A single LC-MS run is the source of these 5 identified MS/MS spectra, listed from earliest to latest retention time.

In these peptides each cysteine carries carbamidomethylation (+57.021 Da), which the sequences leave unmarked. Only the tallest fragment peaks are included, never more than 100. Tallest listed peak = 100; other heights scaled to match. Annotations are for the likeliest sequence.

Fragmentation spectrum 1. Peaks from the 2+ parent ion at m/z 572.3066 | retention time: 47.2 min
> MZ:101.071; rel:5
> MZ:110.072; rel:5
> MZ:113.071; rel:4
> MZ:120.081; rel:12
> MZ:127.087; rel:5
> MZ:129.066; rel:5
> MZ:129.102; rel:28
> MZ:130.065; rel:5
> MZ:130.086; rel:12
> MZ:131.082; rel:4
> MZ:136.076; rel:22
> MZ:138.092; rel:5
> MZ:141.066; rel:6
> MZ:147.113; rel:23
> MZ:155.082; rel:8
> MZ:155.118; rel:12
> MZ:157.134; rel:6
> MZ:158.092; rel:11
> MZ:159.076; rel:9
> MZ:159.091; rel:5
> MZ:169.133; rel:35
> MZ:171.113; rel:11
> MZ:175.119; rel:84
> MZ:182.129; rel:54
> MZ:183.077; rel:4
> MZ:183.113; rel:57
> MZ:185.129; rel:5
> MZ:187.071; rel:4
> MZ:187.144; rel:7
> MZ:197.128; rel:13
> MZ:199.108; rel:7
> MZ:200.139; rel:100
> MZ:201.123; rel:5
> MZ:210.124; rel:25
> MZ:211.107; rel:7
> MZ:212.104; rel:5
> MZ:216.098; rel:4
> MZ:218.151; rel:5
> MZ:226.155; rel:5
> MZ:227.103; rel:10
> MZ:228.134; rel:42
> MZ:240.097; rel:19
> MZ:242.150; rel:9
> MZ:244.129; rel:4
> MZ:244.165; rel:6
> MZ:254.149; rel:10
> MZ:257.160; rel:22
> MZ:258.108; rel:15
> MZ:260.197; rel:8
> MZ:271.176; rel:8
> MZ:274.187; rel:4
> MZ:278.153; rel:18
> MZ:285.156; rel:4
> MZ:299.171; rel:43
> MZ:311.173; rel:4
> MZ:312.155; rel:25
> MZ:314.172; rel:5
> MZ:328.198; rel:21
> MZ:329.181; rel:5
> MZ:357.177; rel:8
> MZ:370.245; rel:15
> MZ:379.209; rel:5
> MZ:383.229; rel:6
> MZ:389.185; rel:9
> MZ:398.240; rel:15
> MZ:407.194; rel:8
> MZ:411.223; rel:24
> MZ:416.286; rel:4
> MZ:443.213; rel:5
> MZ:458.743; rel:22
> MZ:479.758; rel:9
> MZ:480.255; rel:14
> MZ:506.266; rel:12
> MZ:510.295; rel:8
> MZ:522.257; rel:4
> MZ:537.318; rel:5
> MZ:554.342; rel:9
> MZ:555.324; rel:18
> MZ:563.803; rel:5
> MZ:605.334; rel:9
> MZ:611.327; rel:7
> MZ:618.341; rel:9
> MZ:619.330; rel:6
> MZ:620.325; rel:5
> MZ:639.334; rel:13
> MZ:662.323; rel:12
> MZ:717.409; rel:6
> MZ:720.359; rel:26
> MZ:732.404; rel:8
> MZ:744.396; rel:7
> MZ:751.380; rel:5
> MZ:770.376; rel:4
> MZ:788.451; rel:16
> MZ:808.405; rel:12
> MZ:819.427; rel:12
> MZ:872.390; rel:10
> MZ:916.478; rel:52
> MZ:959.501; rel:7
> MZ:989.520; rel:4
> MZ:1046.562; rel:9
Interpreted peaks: y1 +K = 147.113 | y2 +M = 278.153 | y3 +E = 407.194 | y4 +V = 506.266 | y5 +V = 605.334 | y6 +D = 720.359 | y7 +V = 819.427 | y8 +P = 916.478 | y8++ = 458.743 | b2 +QV = 228.134 | y1-H2O = 129.102 | y1-NH3 = 130.086 | y3-H2O = 389.185 | b2-H2O = 210.124 | b2-NH3 = 211.107 | b5-NH3 = 522.257 | a1 = 101.071 | a2 = 200.139 | int(PVD) = 312.155 | int(VDV) = 314.172 | int(VPVD) = 411.223 | int(DVVE) = 443.213 | int(PVDVV) = 510.295 | int(PVDVVE) = 639.334
Best hit: QVPVDVVEMK, probability 0.99
Protein: Eukaryotic translation initiation factor 3 subunit B (Eif3b, Q8JZQ9); Residues the ladder does not order: Q1-V2

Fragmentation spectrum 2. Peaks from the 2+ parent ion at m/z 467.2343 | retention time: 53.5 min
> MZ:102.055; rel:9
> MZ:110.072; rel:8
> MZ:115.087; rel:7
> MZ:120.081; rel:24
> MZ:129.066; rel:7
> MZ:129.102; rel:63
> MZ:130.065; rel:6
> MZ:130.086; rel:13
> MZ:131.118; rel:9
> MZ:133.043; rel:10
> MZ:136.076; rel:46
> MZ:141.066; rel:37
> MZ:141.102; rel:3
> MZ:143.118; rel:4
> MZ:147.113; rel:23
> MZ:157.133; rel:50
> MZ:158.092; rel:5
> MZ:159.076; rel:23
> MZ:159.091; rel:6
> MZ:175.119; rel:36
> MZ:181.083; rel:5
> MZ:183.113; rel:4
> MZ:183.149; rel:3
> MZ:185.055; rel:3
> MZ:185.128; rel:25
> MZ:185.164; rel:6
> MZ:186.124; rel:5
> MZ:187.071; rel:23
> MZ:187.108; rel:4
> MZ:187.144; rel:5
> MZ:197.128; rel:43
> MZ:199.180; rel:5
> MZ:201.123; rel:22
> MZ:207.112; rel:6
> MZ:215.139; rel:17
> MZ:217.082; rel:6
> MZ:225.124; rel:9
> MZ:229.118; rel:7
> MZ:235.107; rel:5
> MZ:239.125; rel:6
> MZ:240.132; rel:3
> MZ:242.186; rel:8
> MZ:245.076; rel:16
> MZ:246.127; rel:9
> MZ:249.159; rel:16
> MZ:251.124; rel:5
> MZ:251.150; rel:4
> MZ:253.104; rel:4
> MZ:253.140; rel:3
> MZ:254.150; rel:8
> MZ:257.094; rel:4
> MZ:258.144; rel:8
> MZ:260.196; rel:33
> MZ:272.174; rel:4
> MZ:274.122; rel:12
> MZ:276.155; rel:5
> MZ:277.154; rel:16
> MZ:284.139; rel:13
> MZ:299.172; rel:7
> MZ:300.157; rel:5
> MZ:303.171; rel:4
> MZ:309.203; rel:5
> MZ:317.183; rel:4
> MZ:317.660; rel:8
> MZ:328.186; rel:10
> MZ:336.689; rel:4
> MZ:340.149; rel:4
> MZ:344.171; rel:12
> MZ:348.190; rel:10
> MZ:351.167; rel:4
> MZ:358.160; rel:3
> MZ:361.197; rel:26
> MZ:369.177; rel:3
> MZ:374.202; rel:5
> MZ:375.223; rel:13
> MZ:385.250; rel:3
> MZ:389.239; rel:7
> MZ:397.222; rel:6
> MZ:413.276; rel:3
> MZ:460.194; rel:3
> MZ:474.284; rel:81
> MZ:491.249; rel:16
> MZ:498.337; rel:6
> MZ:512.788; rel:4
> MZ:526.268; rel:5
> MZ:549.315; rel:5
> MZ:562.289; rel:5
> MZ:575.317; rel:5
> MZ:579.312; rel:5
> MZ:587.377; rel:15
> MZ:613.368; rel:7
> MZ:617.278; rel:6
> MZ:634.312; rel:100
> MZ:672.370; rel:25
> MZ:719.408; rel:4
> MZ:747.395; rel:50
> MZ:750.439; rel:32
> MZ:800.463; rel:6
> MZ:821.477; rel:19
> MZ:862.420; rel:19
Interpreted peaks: y1 +R = 175.119 | y2 +W = 361.197 | y3 +L = 474.284 | y4 +C = 634.312 | y4++ = 317.660 | y5 +L = 747.395 | y5++ = 374.202 | y6 +D = 862.420 | b2 +AD = 187.071 | b3 +L = 300.157 | y1-NH3 = 158.092 | y2-NH3 = 344.171 | a2 = 159.076 | immonium C(cam) = 133.043 | immonium W = 159.091
Best hit: ADLCLWR, probability 0.99
Protein: E3 ubiquitin-protein ligase TRIP12 (Trip12, G5E870); Residues the ladder does not order: none

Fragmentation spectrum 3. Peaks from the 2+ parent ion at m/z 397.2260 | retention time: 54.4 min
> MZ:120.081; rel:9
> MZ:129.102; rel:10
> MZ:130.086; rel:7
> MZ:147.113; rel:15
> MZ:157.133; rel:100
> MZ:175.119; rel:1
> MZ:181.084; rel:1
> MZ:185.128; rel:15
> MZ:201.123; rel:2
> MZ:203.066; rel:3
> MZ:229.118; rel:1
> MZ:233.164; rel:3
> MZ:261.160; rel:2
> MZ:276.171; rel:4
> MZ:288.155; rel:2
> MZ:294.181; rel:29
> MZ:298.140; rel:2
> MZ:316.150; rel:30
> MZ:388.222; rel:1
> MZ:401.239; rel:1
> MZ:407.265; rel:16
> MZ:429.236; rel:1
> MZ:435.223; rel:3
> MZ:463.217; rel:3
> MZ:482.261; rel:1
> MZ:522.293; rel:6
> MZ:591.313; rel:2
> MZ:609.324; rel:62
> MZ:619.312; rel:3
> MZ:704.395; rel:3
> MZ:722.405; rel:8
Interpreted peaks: y1 +K = 147.113 | y2 +F = 294.181 | y3 +L = 407.265 | y4 +D = 522.293 | y5 +S = 609.324 | y6 +L = 722.405 | b2 +AL = 185.128 | y1-H2O = 129.102 | y1-NH3 = 130.086 | y2-H2O = 276.171 | y5-H2O = 591.313 | y6-H2O = 704.395 | b5-H2O = 482.261 | a2 = 157.133 | p-H2O++ = 388.222 | int(LS) = 201.123 | int(SD) = 203.066 | int(DL) = 229.118 | int(LF-CO) = 233.164 | int(LF) = 261.160 | int(LSD-H2O) = 298.140 | int(LSD) = 316.150 | int(LSDL) = 429.236 | int(SDLF) = 463.217 | immonium F = 120.081
Best hit: ALSDLFK, probability 0.99
Protein: Midasin (Mdn1, A2ANY6); Residues the ladder does not order: none

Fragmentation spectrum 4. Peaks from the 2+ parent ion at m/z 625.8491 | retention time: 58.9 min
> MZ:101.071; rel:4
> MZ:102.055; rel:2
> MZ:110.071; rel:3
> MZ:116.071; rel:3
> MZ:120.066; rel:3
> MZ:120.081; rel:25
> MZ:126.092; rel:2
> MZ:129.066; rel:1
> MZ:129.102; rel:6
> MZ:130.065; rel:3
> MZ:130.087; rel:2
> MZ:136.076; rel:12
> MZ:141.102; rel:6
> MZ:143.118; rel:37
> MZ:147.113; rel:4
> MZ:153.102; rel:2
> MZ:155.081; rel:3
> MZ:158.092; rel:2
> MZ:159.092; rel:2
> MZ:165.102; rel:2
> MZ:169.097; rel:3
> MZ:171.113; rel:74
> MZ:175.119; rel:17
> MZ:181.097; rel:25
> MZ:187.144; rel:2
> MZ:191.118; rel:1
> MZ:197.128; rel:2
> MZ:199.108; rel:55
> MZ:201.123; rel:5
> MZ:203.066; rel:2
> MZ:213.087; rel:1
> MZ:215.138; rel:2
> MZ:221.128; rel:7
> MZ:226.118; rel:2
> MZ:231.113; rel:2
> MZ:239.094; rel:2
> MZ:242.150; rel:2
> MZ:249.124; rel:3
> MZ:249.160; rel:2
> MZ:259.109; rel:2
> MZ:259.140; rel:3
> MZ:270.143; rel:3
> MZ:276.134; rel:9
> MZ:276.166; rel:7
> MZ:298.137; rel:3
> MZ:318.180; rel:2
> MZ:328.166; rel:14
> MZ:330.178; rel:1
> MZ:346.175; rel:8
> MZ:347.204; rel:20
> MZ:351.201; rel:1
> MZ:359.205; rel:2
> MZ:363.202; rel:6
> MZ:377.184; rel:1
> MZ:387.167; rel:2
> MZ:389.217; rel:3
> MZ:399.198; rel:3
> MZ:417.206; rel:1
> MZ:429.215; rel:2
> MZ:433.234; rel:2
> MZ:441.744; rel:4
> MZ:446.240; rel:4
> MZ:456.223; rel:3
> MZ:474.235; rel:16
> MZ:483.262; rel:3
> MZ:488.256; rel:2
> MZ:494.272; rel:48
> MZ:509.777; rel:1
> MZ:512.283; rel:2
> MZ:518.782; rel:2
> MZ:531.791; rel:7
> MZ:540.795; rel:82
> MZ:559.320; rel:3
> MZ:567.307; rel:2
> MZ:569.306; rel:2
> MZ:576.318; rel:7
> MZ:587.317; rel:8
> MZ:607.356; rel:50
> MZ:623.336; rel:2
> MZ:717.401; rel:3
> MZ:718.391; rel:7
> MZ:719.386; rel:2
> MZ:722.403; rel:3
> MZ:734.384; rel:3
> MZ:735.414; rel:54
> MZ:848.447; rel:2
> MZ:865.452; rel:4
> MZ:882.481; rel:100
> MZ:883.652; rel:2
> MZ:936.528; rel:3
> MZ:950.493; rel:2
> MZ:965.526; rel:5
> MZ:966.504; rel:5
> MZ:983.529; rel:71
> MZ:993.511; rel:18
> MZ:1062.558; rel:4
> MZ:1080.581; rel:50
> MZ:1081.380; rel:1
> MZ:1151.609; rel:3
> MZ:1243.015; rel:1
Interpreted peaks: y1 +R = 175.119 | y2 +T = 276.166 | y3 +A = 347.204 | y4 +F = 494.272 | y5 +L = 607.356 | y6 +Q = 735.414 | y7 +F = 882.481 | y7++ = 441.744 | y8 +T = 983.529 | y9 +P = 1080.581 | y9++ = 540.795 | y10++ +A = 576.318 | b2 +VA = 171.113 | y1-NH3 = 158.092 | y2-NH3 = 259.140 | y3-NH3 = 330.178 | y6-H2O = 717.401 | y6-NH3 = 718.391 | y6-H2O++ = 359.205 | y7-NH3 = 865.452 | y7-NH3++ = 433.234 | y8-H2O = 965.526 | y8-NH3 = 966.504 | y8-H2O++ = 483.262 | y9-H2O++ = 531.791 | y10-H2O++ = 567.307 | b2-H2O = 153.102 | b4-H2O = 351.201 | a2 = 143.118 | int(AP-CO) = 141.102 | int(AP) = 169.097 | int(PT-H2O) = 181.097 | int(PT) = 199.108 | int(TF-CO) = 221.128 | int(TF-H2O) = 231.113 | int(QL) = 242.150 | int(TF) = 249.124 | int(APT) = 270.143 | int(FQ) = 276.134 | int(PTF-H2O) = 328.166 | int(PTF) = 346.175 | int(TFQ) = 377.184 | int(FQL) = 389.217 | int(PTFQ) = 474.235 | int(PTFQL) = 587.317 | int(PTFQLF) = 734.384 | immonium Q = 101.071 | immonium F = 120.081
Best hit: VAPTFQLFATR, probability 0.99
Protein: Midasin (Mdn1, A2ANY6); Residues the ladder does not order: none

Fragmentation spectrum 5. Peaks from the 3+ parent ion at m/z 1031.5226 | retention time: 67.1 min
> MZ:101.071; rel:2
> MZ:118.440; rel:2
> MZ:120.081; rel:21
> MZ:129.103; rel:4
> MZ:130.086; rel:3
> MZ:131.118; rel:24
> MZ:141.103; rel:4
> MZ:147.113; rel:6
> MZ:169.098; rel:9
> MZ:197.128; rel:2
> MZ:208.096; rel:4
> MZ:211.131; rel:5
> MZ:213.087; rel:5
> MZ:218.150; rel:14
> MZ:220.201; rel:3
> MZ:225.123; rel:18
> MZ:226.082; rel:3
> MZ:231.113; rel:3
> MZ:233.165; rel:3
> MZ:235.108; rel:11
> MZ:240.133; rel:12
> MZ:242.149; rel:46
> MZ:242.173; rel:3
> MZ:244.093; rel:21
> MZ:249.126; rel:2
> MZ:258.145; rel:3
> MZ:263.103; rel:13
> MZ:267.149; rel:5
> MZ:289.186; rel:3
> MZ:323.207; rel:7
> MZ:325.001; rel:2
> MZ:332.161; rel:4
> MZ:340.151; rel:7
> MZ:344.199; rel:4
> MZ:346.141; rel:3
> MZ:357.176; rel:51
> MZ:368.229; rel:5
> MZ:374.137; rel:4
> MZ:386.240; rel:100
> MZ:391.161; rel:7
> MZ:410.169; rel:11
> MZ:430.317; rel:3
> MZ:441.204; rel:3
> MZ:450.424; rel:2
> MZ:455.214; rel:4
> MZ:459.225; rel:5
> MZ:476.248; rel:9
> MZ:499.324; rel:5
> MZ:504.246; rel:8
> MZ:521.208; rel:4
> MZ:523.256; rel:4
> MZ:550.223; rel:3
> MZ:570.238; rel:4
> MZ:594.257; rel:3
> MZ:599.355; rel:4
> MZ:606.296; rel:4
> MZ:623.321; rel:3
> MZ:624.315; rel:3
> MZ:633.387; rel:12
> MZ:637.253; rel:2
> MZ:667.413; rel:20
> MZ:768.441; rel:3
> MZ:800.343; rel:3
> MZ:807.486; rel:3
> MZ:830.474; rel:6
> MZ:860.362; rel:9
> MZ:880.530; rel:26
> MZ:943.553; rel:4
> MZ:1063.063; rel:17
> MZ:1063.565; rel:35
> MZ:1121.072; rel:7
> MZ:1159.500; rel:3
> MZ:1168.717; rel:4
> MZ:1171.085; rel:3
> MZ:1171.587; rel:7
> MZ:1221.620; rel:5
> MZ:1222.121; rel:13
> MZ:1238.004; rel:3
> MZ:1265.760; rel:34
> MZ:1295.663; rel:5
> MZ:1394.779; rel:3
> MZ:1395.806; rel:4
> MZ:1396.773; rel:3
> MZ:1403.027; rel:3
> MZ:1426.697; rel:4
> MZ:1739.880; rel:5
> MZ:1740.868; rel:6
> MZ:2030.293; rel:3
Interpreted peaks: y1 +K = 147.113 | y2 +A = 218.150 | y3 +A = 289.186 | y4 +P = 386.240 | y5 +I = 499.324 | y7 +PA = 667.413 | y8 +Y = 830.474 | y9 +L = 943.553 | y11 +PK = 1168.717 | y12 +P = 1265.760 | y12++ = 633.387 | y19++ = 1063.063 | y21++ +TD = 1171.085 | y22++ +T = 1221.620 | b2 +LQ = 242.149 | b3 +D = 357.176 | b4 +F = 504.246 | y1-H2O = 129.103 | y1-NH3 = 130.086 | y4-H2O = 368.229 | b2-NH3 = 225.123 | b3-NH3 = 340.151 | a4 = 476.248 | int(PA-CO) = 141.103 | int(PA) = 169.098 | int(DP) = 213.087 | int(DF-CO) = 235.108 | int(PAA) = 240.133 | int(QD) = 244.093 | int(DF) = 263.103 | int(PPK) = 323.207 | int(YPA) = 332.161 | int(QDF) = 391.161 | int(DFF) = 410.169 | int(PDLE) = 455.214 | int(PPKLY) = 599.355 | immonium Q = 101.071 | immonium F = 120.081 | y19++ 13C = 1063.565 | y21++ 13C = 1171.587 | y22++ 13C = 1222.121
Best hit: LQDFFTTDPDLEEFEPPKLYPAIPAAK, probability 0.99
Residues the ladder does not order: L1-Q2, T7-D8, P9-E15, P17-K18, P21-A22

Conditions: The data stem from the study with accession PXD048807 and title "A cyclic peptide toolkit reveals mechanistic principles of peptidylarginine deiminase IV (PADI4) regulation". The specimen is from Mus musculus. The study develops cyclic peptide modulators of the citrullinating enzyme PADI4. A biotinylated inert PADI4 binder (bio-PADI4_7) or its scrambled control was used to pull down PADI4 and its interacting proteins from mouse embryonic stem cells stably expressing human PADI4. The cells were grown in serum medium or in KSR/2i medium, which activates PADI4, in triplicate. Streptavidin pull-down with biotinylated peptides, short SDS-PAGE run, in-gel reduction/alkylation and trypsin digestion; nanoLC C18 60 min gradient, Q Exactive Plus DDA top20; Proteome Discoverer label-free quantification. The sample: strain: E14 mouse embryonic stem cells; material: cell lysate; genotype: stable expression of human PADI4; extract: cyclic peptide pull-down. Peptides were generated by digestion with trypsin. Which fragmentation method? HCD.